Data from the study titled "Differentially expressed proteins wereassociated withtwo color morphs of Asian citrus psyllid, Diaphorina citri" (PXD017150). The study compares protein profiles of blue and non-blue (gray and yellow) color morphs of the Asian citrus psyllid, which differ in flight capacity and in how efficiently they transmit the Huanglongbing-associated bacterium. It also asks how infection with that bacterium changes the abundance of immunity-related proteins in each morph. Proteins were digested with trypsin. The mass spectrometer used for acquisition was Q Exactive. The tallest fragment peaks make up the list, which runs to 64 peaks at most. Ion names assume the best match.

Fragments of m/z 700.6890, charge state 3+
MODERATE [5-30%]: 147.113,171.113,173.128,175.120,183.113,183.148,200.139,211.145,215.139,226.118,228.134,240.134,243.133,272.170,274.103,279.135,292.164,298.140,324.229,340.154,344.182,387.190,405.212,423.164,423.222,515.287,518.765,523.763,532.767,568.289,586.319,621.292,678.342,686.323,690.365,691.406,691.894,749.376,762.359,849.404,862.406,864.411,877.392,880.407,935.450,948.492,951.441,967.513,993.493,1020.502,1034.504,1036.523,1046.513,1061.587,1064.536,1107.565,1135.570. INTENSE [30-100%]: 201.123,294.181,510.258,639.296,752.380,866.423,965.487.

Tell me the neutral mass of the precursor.
By the relation M = (m/z − 1.00728) × 3, M is 2099.045 Da.

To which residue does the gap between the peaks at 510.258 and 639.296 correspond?
The match is glutamate (E): gap 129.038, residue mass 129.043.

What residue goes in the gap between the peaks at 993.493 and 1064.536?
The observed gap, 71.043, agrees with the residue mass of alanine (A), 71.037.

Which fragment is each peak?
147.11: y(1) +K
294.18: y(2) +F
423.22: y(3) +E
510.26: y(4) +S
639.30: y(5) +E
752.38: y(6) +L
866.42: y(7) +N
965.49: y(8) +V
1036.52: y(9) +A
518.77: y(9) 2+
1107.57: y(10) +A
201.12: b(2) +LS
387.19: b(4) +GE
678.34: b(6) +YK
880.41: b(8) +N[+0.9840]S
993.49: b(9) +L
1064.54: b(10) +A
532.77: b(10) 2+
1135.57: b(11) +A
568.29: b(11) 2+
405.21: y(3)-H2O
621.29: y(5)-H2O
849.40: y(7)-NH3
183.11: b(2)-H2O
240.13: b(3)-H2O
862.41: b(8)-H2O
1046.51: b(10)-H2O
523.76: b(10)-H2O 2+
173.13: a(2)
171.11: int. AV
200.14: int. NL-CO
215.14: int. LE-CO
228.13: int. NL
243.13: int. LE
274.10: int. SGE
292.16: int. YK

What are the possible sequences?
LSGEYKN[+0.9840]SLAAVNLESEFK, strong

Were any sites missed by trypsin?
It contains 1, located after K6.

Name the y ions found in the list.
y1, y2, y3, y4, y5, y6, y7, y8, y9 and y10.

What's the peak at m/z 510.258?
Identity of m/z 510.258: y(4) - the last 4 residues (SEFK), charge 1+.